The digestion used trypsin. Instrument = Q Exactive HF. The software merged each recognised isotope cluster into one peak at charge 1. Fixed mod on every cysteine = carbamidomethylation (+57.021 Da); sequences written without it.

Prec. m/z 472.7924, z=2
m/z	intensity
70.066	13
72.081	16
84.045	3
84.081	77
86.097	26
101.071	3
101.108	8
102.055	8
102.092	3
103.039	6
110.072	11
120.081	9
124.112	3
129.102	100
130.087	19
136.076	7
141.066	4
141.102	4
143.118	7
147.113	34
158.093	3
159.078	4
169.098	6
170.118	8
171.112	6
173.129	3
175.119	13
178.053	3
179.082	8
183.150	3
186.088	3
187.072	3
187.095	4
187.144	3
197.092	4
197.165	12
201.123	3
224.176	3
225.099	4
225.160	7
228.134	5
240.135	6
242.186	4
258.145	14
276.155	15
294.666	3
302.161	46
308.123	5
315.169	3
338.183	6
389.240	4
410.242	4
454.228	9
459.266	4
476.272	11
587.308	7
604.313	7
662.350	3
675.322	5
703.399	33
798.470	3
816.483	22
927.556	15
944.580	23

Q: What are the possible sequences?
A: KLVQSLEK
Estimated confidence: 0.99
Runners-up: -

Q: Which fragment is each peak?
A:
| m/z | ion |
|---|---|
| 129.102 | y1-H2O+ |
| 84.081 | imm K-NH3 |
| 147.113 | y1+ |
| 703.399 | y6+ |
| 86.097 | imm L/I |
| 944.580 | p+ |
| 816.483 | y7+ |
| 130.087 | y1-NH3+ |
| 72.081 | imm V |
| 276.155 | y2+ |
| 258.145 | y2-H2O+ |
| 476.272 | y4+ |
| 101.108 | a1+ |
| 102.055 | imm E |
| 587.308 | y5-NH3+ |
| 225.160 | b2-NH3+ |
| 389.240 | y3+ |
| 242.186 | b2+ |
| 224.176 | b2-H2O+ |
| 84.045 | imm E-H2O |
| 798.470 | b7+ |
| 101.071 | imm Q |
| 315.169 | int VQS |